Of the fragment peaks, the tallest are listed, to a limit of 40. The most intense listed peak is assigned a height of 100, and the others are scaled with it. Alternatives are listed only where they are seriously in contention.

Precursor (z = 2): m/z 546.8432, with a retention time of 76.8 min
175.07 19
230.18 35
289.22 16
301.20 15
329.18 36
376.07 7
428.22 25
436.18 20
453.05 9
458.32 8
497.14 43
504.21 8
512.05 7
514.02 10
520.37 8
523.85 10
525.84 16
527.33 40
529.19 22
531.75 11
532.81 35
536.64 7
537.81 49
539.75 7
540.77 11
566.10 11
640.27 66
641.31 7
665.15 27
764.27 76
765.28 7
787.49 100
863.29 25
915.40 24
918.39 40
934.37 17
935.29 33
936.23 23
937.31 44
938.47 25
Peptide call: [TMT6plex]-VVVLFMR
Est. probability: 99%
Mods: a TMT 6/10/11-plex tag on the N-terminus
Monoisotopic mass: 1091.6728 Da
Cleavages seen: 6 of 6
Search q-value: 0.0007
Precursor neutral mass: 1091.672 Da
Order not fixed by the main ion series: none
Matched peaks: 175.07 (y1); 453.05 (y3); 566.10 (y4); 764.27 (y6); 329.18 (b1); 428.22 (b2); 527.33 (b3); 640.27 (b4); 787.49 (b5); 918.39 (b6); 436.18 (y3-NH3); 301.20 (a1); 537.81 (parent-H2O++); 641.31 (b4 iso1); 765.28 (y6 iso1)

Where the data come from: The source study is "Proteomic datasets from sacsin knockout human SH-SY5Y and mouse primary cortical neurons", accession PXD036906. The specimen is from Mus musculus. Digest: trypsin. Fragment ions were generated by CID. Fragment tolerance: 0.5 m/z.